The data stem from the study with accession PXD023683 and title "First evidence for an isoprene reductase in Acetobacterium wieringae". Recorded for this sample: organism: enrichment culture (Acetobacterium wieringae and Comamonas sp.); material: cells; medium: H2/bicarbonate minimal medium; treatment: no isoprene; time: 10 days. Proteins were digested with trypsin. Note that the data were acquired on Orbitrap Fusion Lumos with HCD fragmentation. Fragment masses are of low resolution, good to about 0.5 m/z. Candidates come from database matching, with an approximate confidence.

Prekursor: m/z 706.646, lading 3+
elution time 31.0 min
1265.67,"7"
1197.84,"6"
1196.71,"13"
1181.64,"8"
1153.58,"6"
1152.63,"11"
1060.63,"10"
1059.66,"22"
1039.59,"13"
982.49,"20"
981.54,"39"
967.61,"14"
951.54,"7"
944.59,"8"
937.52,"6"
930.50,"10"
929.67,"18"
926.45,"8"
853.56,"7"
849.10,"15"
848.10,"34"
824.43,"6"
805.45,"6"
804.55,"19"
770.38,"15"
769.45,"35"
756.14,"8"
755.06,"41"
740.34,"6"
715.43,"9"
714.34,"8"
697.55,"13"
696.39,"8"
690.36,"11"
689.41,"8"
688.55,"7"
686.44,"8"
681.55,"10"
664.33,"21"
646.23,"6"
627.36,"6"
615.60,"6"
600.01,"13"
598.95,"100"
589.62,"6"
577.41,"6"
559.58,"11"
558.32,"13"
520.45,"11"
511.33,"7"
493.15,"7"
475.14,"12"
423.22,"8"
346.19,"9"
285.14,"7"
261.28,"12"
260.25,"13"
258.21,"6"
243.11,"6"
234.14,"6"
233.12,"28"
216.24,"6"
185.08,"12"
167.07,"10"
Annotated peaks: 755.06 y13++; 981.54 y9; 769.45 y7; 848.10 y15++; 233.12 a2; 804.55 y14++; 929.67 y16++; 770.38 y7 M+1; 558.32 y5; 681.55 y12++; 346.19 y3; 853.56 b7-H2O; 511.33 b4; 493.15 b4-H2O; 243.11 b2-H2O; 258.21 y2-NH3
Leading candidate: EMYSVFNEHPDPNPDAQK (confidence 99%)
Modifications: none
Bond coverage: 9 of 17
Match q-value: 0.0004
Residues the ladder does not order: E1-M2, N7-H9, P10-D11, P12-N13, P14-D15, A16-K18